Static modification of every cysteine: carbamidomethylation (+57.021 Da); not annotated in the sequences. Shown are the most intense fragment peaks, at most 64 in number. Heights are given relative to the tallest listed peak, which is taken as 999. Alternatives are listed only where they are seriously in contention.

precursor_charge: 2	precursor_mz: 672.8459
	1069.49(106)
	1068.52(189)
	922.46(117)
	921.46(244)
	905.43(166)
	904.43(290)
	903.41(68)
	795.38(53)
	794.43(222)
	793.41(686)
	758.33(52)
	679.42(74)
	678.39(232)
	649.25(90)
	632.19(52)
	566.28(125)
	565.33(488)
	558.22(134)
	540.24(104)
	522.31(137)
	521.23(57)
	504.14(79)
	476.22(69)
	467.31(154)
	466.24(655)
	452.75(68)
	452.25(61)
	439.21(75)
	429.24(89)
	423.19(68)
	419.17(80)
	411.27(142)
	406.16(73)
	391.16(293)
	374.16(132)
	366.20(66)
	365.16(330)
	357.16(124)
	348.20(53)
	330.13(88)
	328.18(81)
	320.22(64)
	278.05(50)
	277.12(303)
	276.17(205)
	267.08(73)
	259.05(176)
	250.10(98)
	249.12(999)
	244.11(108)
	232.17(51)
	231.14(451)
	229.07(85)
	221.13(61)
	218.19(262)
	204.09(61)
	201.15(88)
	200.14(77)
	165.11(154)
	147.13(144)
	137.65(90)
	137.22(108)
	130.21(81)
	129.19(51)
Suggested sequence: EFFQDIVTFAK
Confidence: 99%
Modified residues: none; Chemical formula: C65H93N13O18; Calculated mass: 1343.6762 Da; Precursor error: +0.8 ppm; Intensity explained: 64%; Bonds covered: 9 of 10; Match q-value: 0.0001; Protein's organism: Trichodesmium erythraeum
Peak identities: a2 = 249.12; y7 = 793.41; y4 = 466.24; y5 = 565.33; y3 = 365.16; b2 = 277.12; y8-NH3 = 904.43; y2 = 218.19; y8 = 921.46; y6 = 678.39; y7+i = 794.43; y9 = 1068.52; b2-H2O = 259.05; y8-NH3+i = 905.43; y4+i = 467.31; y1 = 147.13; y5+i = 566.28; y8+i = 922.46; y9+i = 1069.49; b5-H2O = 649.25; y2-NH3 = 201.15; y2-H2O = 200.14; y6+i = 679.42; b3-H2O = 406.16; y8-H2O = 903.41; y3+i = 366.20; y8-H2O²⁺ = 452.25; y3-NH3 = 348.20; y1-H2O = 129.19

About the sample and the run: Organism of origin: Trichodesmium erythraeum IMS101. Conditions of this sample: strain: IMS101. Digest: trypsin. Acquisition was done on Orbitrap Fusion. The fragment scans are low resolution (about ±0.5 m/z).